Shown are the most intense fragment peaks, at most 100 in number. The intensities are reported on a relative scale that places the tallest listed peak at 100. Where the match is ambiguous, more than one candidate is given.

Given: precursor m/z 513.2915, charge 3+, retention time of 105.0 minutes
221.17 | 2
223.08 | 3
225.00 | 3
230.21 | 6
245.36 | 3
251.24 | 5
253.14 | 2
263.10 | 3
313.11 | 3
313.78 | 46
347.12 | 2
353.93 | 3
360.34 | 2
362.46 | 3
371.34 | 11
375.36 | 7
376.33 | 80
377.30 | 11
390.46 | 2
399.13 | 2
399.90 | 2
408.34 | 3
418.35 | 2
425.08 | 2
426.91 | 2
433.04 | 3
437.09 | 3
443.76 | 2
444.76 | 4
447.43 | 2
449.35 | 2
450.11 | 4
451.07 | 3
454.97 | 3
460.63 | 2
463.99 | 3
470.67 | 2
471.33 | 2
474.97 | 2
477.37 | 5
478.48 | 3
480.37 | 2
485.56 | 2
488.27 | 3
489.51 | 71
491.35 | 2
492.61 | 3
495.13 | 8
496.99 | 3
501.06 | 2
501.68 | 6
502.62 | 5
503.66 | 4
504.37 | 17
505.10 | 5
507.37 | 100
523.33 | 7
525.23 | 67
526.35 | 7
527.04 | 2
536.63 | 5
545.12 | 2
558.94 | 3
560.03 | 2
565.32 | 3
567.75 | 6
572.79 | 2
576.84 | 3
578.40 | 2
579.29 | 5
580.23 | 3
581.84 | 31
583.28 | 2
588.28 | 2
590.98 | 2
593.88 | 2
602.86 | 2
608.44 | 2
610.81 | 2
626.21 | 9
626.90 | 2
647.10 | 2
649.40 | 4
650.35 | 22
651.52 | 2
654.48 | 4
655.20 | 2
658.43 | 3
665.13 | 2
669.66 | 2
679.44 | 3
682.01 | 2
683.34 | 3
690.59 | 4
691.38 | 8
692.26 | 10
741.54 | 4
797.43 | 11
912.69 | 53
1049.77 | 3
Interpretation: (+229.16)-FMAAFDHIK(+229.16)
Assignment confidence: 0.99
Not ruled out: -
Modifications: a TMT 6/10/11-plex tag on the N-terminus and a TMT 6/10/11-plex tag on K9
Calculated mass: 1536.8529 Da
Cleavages seen: 6 of 8
From protein: Structural maintenance of chromosomes protein 1 (PAPYR_10538, A0ABQ8U5Q9)
Protein positions: 12-20
Protein's organism: Paratrimastix pyriformis
Fragment assignments:
| m/z | ion |
|---|---|
| 313.78 | y3^2+ |
| 371.34 | y4^2+ |
| 376.33 | y1 |
| 444.76 | y5^2+ |
| 489.51 | y2 |
| 507.37 | precursor-H2O^3+ |
| 525.23 | b7^2+ |
| 579.29 | b3 |
| 608.44 | y3-H2O |
| 650.35 | b4 |
| 651.52 | b4 M+1 |
| 741.54 | y4 |
| 797.43 | b5 |
| 912.69 | b6 |

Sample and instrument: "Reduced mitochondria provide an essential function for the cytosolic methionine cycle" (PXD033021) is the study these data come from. The sample was obtained from Paratrimastix pyriformis. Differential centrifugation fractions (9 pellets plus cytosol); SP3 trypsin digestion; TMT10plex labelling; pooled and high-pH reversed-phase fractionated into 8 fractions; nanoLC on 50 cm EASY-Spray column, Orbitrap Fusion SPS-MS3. Proteins were subjected to digestion with trypsin. How were the spectra acquired? On Orbitrap Fusion, using CID. Fragment tolerance: 0.5 m/z.